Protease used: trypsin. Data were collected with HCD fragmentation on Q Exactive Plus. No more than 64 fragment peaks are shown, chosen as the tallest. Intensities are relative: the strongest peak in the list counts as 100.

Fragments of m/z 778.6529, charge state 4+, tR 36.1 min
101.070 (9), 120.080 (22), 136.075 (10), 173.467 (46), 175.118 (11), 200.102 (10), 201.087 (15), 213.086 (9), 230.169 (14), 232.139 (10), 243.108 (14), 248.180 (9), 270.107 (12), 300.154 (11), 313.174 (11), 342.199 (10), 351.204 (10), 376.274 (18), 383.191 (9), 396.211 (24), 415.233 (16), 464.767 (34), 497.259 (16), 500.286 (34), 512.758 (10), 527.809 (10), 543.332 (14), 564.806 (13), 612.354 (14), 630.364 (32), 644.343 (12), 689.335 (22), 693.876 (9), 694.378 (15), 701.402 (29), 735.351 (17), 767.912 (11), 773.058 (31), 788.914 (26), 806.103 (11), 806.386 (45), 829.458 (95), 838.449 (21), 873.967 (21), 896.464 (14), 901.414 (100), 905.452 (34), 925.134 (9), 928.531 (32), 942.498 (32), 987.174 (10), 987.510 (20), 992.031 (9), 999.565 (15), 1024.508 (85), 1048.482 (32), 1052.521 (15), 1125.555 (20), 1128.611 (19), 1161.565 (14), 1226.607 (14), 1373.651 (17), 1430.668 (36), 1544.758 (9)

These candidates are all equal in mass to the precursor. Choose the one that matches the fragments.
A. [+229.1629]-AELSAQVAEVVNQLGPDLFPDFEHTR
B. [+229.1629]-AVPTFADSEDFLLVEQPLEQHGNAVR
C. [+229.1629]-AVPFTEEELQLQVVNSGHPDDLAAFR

A = [+229.1629]-AELSAQVAEVVNQLGPDLFPDFEHTR.

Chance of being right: 99%
Annotated peaks: 101.07 (imm Q) | 120.08 (imm F) | 175.12 (y_1) | 230.17 (intact tag) | 270.11 (int(GPD)) | 300.15 (int(VAE)) | 383.19 (int(LGPD)) | 543.33 (b_3) | 612.35 (b_4-H2O) | 630.36 (b_4) | 689.34 (y_5) | 701.40 (b_5) | 829.46 (b_6) | 901.41 (y_7) | 928.53 (b_7) | 999.57 (b_8) | 1048.48 (y_8) | 1128.61 (b_9) | 1161.57 (y_9) | 1373.65 (y_11) | 1430.67 (y_12)